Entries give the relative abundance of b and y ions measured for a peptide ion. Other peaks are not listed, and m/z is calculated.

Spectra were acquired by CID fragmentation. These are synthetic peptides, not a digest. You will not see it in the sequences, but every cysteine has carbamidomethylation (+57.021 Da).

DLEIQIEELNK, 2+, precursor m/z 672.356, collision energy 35
229.118 ... 2031 <b2>
261.156 ... 2920 <y2>
358.161 ... 5995 <b3>
373.208 ... 713 <y6^2>
374.240 ... 1789 <y3>
437.237 ... 649 <y7^2>
471.245 ... 5024 <b4>
503.282 ... 3845 <y4>
558.301 ... 5161 <y9^2>
599.304 ... 4013 <b5>
614.843 ... 8310 <y10^2>
632.325 ... 8627 <y5>
712.388 ... 5366 <b6>
745.409 ... 5771 <y6>
841.430 ... 4763 <b7>
873.468 ... 9999 <y7>
970.473 ... 2434 <b8>
986.552 ... 4707 <y8>
1083.557 ... 3735 <b9>
1115.594 ... 1485 <y9>
1197.600 ... 2656 <b10>
1228.678 ... 130 <y10>

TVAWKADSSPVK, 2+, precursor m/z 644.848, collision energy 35
201.123 ... 716 <b2>
246.181 ... 62 <y2>
272.160 ... 923 <b3>
329.190 ... 26 <b6^2>
343.234 ... 1121 <y3>
352.185 ... 14 <y7^2>
416.232 ... 1001 <y8^2>
430.219 ... 1334 <b8^2>
430.266 ... 1334 <y4>
458.240 ... 1138 <b4>
473.735 ... 61 <b9^2>
509.272 ... 2158 <y9^2>
517.298 ... 4609 <y5>
522.261 ... 93 <b10^2>
544.790 ... 9999 <y10^2>
571.796 ... 126 <b11^2>
586.335 ... 317 <b5>
594.325 ... 883 <y11^2>
632.325 ... 1451 <y6>
657.372 ... 429 <b6>
703.362 ... 7231 <y7>
772.399 ... 3515 <b7>
831.457 ... 5390 <y8>
859.431 ... 305 <b8>
946.463 ... 598 <b9>
1017.536 ... 2408 <y9>
1043.516 ... 63 <b10>
1088.573 ... 3552 <y10>
1142.584 ... 821 <b11>
1187.642 ... 9 <y11>

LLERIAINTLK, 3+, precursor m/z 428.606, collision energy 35
147.113 ... 24 <y1>
181.126 ... 3 <y3^2>
227.175 ... 708 <b2>
238.147 ... 5 <y4^2>
256.663 ... 24 <b4^2>
260.197 ... 18 <y2>
294.689 ... 69 <y5^2>
313.205 ... 88 <b5^2>
330.208 ... 45 <y6^2>
348.724 ... 355 <b6^2>
356.218 ... 40 <b3>
361.245 ... 46 <y3>
386.750 ... 45 <y7^2>
405.266 ... 84 <b7^2>
462.287 ... 17 <b8^2>
464.801 ... 179 <y8^2>
475.287 ... 296 <y4>
512.319 ... 112 <b4>
512.811 ... 112 <b9^2>
529.322 ... 9999 <y9^2>
569.353 ... 33 <b10^2>
585.864 ... 3117 <y10^2>
588.372 ... 509 <y5>
625.403 ... 86 <b5>
659.409 ... 178 <y6>
696.440 ... 170 <b6>
772.493 ... 143 <y7>
809.524 ... 15 <b7>
1024.615 ... 13 <b9>

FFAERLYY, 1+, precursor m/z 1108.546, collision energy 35
345.145 ... 12 <y2>
366.181 ... 478 <b3>
458.229 ... 285 <y3>
495.224 ... 660 <b4>
614.330 ... 4938 <y4>
651.325 ... 6591 <b5>
743.372 ... 541 <y5>
764.409 ... 2219 <b6>
814.409 ... 1214 <y6>
927.472 ... 9999 <b7>
961.478 ... 453 <y7>

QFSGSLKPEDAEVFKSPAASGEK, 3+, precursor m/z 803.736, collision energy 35
276.134 ... 551 <b2>
276.155 ... 551 <y2>
330.172 ... 127 <y7^2>
333.177 ... 854 <y3>
363.166 ... 418 <b3>
420.188 ... 701 <b4>
420.209 ... 701 <y4>
423.229 ... 382 <b8^2>
491.246 ... 878 <y5>
507.220 ... 583 <b5>
511.269 ... 1272 <y10^2>
545.264 ... 776 <b10^2>
560.803 ... 1764 <y11^2>
562.283 ... 1107 <y6>
620.304 ... 696 <b6>
625.325 ... 1006 <y12^2>
645.304 ... 981 <b12^2>
659.336 ... 3486 <y7>
660.843 ... 5097 <y13^2>
694.838 ... 1459 <b13^2>
718.357 ... 2744 <y14^2>
746.368 ... 6933 <y8>
748.399 ... 9999 <b7>
768.372 ... 4482 <b14^2>
782.878 ... 3610 <y15^2>
831.404 ... 3315 <y16^2>
832.420 ... 1433 <b15^2>
845.452 ... 96 <b8>
874.463 ... 3325 <y9>
895.452 ... 1534 <y17^2>
924.462 ... 520 <b17^2>
951.994 ... 1192 <y18^2>
959.981 ... 687 <b18^2>
974.494 ... 583 <b9>
995.499 ... 1231 <b19^2>
995.510 ... 1231 <y19^2>
1021.531 ... 2102 <y10>
1024.021 ... 1804 <y20^2>
1067.526 ... 4011 <b21^2>
1067.537 ... 4011 <y21^2>
1089.521 ... 701 <b10>
1120.600 ... 797 <y11>
1132.047 ... 1509 <b22^2>
1160.558 ... 373 <b11>
1249.642 ... 223 <y12>
1289.601 ... 160 <b12>
1320.679 ... 63 <y13>
1388.669 ... 216 <b13>
1435.706 ... 267 <y14>
1535.738 ... 212 <b14>
1661.802 ... 199 <y16>
1663.833 ... 82 <b15>

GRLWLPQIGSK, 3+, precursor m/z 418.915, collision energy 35
146.087 ... 6 <y3^2>
147.113 ... 21 <y1>
164.111 ... 1 <b3^2>
202.629 ... 62 <y4^2>
214.130 ... 43 <b2>
234.145 ... 39 <y2>
257.150 ... 150 <b4^2>
291.166 ... 1258 <y3>
313.692 ... 8085 <b5^2>
315.184 ... 9999 <y6^2>
327.214 ... 249 <b3>
362.219 ... 691 <b6^2>
371.727 ... 286 <y7^2>
404.250 ... 839 <y4>
426.248 ... 499 <b7^2>
464.766 ... 27 <y8^2>
482.790 ... 1038 <b8^2>
511.301 ... 116 <b9^2>
513.293 ... 1897 <b4>
521.308 ... 10 <y9^2>
532.309 ... 439 <y5>
554.817 ... 88 <b10^2>
599.359 ... 67 <y10^2>
626.377 ... 4040 <b5>
629.362 ... 6542 <y6>
723.430 ... 13 <b6>
742.446 ... 46 <y7>
851.489 ... 62 <b7>

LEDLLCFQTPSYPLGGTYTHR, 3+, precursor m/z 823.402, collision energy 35
243.134 ... 291 <b2>
288.648 ... 49 <y4^2>
312.178 ... 227 <y2>
339.172 ... 60 <y5^2>
358.161 ... 2348 <b3>
367.683 ... 130 <y6^2>
396.193 ... 414 <y7^2>
413.226 ... 330 <y3>
452.735 ... 89 <y8^2>
471.245 ... 1714 <b4>
501.262 ... 3066 <y9^2>
576.289 ... 283 <y4>
582.793 ... 1151 <y10^2>
584.329 ... 3518 <b5>
626.309 ... 506 <y11^2>
674.836 ... 8788 <y12^2>
677.337 ... 497 <y5>
725.360 ... 9999 <y13^2>
734.358 ... 959 <y6>
744.360 ... 3579 <b6>
791.379 ... 3027 <y7>
891.428 ... 2470 <b7>
904.464 ... 785 <y8>
1001.516 ... 5263 <y9>
1019.487 ... 2488 <b8>
1120.534 ... 1860 <b9>
1164.580 ... 246 <y10>
1217.587 ... 78 <b10>
1251.612 ... 114 <y11>
1304.619 ... 238 <b11>
1348.664 ... 899 <y12>
1449.712 ... 565 <y13>
1467.682 ... 809 <b12>
1577.771 ... 7 <y14>
1677.819 ... 109 <b14>
1791.862 ... 29 <b16>

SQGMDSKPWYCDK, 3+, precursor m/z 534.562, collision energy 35
216.098 ... 859 <b2>
262.140 ... 15 <y2>
273.119 ... 125 <b3>
293.121 ... 9 <y4^2>
386.160 ... 36 <y5^2>
404.160 ... 81 <b4>
416.187 ... 25 <b8^2>
422.170 ... 54 <y3>
434.687 ... 438 <y6^2>
498.734 ... 68 <y7^2>
509.227 ... 92 <b9^2>
519.187 ... 343 <b5>
542.250 ... 713 <y8^2>
585.234 ... 89 <y4>
590.758 ... 33 <b10^2>
599.763 ... 538 <y9^2>
606.219 ... 53 <b6>
665.284 ... 547 <y10^2>
670.774 ... 89 <b11^2>
693.794 ... 9999 <y11^2>
728.287 ... 65 <b12^2>
734.314 ... 71 <b7>
757.824 ... 30 <y12^2>
771.313 ... 50 <y5>
831.367 ... 6 <b8>
868.366 ... 363 <y6>
996.461 ... 7 <y7>
1017.446 ... 5 <b9>
1083.493 ... 3 <y8>
1180.509 ... 3 <b10>
1198.520 ... 3 <y9>